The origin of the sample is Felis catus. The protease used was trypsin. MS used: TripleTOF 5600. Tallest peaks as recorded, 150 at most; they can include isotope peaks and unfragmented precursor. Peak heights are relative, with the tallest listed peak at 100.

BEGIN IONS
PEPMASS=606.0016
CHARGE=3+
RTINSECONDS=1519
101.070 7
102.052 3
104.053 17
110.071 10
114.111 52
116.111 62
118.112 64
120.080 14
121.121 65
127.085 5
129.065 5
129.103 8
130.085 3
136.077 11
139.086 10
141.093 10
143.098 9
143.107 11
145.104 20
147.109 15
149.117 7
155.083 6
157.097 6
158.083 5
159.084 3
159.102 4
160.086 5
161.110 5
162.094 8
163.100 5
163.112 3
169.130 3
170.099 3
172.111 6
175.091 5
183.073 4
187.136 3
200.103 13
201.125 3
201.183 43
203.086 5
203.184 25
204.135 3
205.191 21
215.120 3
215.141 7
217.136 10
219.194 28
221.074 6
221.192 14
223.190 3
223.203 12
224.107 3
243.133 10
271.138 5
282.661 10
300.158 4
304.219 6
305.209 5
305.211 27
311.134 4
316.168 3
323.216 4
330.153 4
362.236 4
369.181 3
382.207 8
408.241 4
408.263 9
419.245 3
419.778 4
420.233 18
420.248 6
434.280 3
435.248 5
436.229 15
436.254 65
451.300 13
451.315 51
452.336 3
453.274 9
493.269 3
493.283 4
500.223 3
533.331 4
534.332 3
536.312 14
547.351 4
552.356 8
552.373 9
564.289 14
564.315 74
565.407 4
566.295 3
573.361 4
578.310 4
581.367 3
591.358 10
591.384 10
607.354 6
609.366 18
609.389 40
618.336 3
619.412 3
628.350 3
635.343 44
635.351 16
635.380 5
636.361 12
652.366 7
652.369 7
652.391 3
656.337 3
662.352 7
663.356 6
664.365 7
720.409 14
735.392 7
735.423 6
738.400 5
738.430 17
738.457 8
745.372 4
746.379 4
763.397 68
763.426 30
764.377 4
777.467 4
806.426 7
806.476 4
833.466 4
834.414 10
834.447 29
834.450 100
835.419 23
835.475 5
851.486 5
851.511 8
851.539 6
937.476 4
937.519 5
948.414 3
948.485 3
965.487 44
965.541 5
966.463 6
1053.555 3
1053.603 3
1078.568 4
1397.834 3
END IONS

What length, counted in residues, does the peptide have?
It contains 11 residues.

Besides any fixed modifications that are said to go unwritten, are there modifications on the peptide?
Yes - an iTRAQ 8-plex tag on the N-terminus and an iTRAQ 8-plex tag on K11.

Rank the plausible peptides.
[iTRAQ8plex]-MQAQAMLEGTK[iTRAQ8plex] - 99%

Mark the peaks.
* 101.070 = imm(Q)
* 104.053 = imm(M)
* 114.111 = tag reporter
* 116.111 = tag reporter
* 118.112 = tag reporter
* 121.121 = tag reporter
* 271.138 = internal-AQA
* 300.158 = internal-LEG
* 305.211 = tag ion
* 316.168 = internal-AML
* 408.263 = a1
* 436.254 = b1
* 451.315 = y1
* 536.312 = a2
* 552.373 = y2
* 564.315 = b2
* 591.384 = y3-H2O
* 609.389 = y3
* 618.336 = y9-NH3 2+
* 635.351 = b3
* 720.409 = y4-H2O
* 738.430 = y4
* 763.397 = b4
* 834.447 = b5
* 851.511 = y5
* 965.487 = b6
* 965.541 = y6-NH3
* 1053.603 = y7
* 1078.568 = b7

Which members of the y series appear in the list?
y1, y2, y3, y4, y5 and y7.

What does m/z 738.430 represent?
m/z 738.430 is labelled y4, which refers to the last 4 residues (EGTK), charge 1+.